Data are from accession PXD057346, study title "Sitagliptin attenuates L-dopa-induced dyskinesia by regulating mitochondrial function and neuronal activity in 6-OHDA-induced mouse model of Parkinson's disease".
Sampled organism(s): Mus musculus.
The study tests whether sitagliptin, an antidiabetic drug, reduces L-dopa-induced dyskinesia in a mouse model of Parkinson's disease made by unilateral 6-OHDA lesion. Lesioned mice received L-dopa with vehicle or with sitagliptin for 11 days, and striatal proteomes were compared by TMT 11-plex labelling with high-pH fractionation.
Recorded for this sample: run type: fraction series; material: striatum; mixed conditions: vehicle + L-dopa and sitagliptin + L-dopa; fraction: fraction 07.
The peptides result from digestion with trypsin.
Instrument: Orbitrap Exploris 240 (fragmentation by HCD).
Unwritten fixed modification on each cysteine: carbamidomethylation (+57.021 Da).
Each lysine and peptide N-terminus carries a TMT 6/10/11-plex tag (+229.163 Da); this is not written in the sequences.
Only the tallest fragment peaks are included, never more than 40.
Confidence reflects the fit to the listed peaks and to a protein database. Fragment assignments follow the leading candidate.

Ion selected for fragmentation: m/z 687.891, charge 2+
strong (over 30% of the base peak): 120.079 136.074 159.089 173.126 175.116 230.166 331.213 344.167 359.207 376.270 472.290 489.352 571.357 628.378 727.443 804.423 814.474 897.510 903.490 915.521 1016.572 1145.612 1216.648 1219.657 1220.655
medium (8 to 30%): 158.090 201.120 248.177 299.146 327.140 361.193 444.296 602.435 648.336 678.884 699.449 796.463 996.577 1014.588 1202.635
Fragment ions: {"y1": 175.116, "y2": 361.193, "y5": 648.336, "y7": 804.423, "y8": 903.490, "y9": 1016.572, "b1": 359.207, "b2": 472.290, "b3": 571.357, "b4": 628.378, "b5": 727.443, "b6": 814.474, "b7": 915.521, "b8": 1014.588, "y1-NH3": 158.090, "y2-NH3": 344.167, "b6-H2O": 796.463, "b7-H2O": 897.510, "b8-H2O": 996.577, "a1": 331.213, "a2": 444.296, "a5": 699.449, "precursor-H2O²⁺": 678.884, "int TV-CO": 173.126, "int TV": 201.120, "imm(W)": 159.089, "tag ion": 230.166}
First choice: EIVGVSTVWR
Probability correct: 0.99
Elemental formula: C60[13C]4H104N15[15N]O17 | Theoretical neutral mass: 1373.7870 Da | Share of listed intensity explained: 66% | Protein: Acyl-coenzyme A thioesterase 9, mitochondrial (Acot9, Q9R0X4) | Organism: Mus musculus | Residues the ladder does not order: none